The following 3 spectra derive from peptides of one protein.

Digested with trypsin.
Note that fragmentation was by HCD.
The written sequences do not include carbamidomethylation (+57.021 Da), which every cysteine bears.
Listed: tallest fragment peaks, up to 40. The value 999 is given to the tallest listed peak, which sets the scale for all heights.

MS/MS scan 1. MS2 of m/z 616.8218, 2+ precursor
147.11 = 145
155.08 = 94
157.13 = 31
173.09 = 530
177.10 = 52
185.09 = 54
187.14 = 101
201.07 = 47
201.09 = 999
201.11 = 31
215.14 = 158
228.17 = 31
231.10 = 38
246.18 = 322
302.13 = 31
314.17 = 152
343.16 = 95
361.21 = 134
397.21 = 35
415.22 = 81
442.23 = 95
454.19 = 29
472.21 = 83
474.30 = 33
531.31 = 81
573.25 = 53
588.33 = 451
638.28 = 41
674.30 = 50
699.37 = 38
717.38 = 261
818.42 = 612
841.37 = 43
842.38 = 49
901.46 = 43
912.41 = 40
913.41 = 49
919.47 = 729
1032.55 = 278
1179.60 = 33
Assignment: AELTTEGGLDVK
Confidence: 0.99
Marked peaks:
y(1): 147.11
y(2): 246.18
y(3): 361.21
y(5): 531.31
y(6): 588.33
y(7): 717.38
y(8): 818.42
y(9): 919.47
y(10): 1032.55
b(2): 201.09
b(3): 314.17
b(4): 415.22
y(2)-H2O: 228.17
y(7)-H2O: 699.37
y(9)-H2O: 901.46
b(4)-H2O: 397.21
a(2): 173.09
internal LT-CO: 187.14
internal LT: 215.14
internal TE: 231.10
internal GGLD: 343.16

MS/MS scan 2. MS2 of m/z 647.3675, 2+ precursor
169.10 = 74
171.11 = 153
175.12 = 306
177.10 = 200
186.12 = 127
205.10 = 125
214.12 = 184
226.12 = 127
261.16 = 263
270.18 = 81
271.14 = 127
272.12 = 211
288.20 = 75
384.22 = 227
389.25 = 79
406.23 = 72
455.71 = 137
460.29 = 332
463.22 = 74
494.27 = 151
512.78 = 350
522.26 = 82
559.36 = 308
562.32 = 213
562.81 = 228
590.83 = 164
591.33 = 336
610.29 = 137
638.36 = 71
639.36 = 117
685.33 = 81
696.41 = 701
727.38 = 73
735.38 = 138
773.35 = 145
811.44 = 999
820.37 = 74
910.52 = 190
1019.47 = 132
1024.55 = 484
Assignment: LGVNVDHVATLR
Confidence: 0.99
Marked peaks:
y(1): 175.12
y(2): 288.20
y(3): 389.25
y(4): 460.29
y(5): 559.36
y(6): 696.41
y(7): 811.44
y(7)++: 406.23
y(8): 910.52
y(9): 1024.55
y(9)++: 512.78
y(10)++: 562.32
y(11)++: 590.83
b(2): 171.11
b(3): 270.18
b(4): 384.22
b(7): 735.38
precursor-H2O++: 638.36
internal VN-CO: 186.12
internal VN: 214.12
internal GVN: 271.14
y(10)++ M+1: 562.81
Probably mixed in: VDGLHYFSDNK, 2+, precursor 647.81. Ions: y(2) 261.16, b(3) 272.12, y(4) 463.22, b(5) 522.26, b(6) 685.33, y(6) 773.35

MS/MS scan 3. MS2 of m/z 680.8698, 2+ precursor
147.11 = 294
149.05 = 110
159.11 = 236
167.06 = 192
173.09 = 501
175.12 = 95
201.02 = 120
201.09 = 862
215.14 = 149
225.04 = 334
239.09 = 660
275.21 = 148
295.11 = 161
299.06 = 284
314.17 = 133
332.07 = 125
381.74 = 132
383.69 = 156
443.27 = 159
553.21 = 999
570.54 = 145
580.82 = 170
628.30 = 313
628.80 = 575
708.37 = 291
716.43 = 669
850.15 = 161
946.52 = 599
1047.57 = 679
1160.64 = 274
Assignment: AELTTEGGLDVKK
Confidence: 0.99
Marked peaks:
y(1): 147.11
y(2): 275.21
y(7): 716.43
y(9): 946.52
y(10): 1047.57
y(11): 1160.64
y(11)++: 580.82
b(2): 201.09
b(3): 314.17
a(2): 173.09
internal LT: 215.14

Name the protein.
Pyridoxine 5'-phosphate synthase (pdxJ, Q3V7R4, Bdellovibrio bacteriovorus).

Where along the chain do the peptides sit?
LGVNVDHVATLR (7-18), AELTTEGGLDVK (102-113), AELTTEGGLDVKK (102-114).

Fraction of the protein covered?
Covered: 25 of 241 residues = 10%.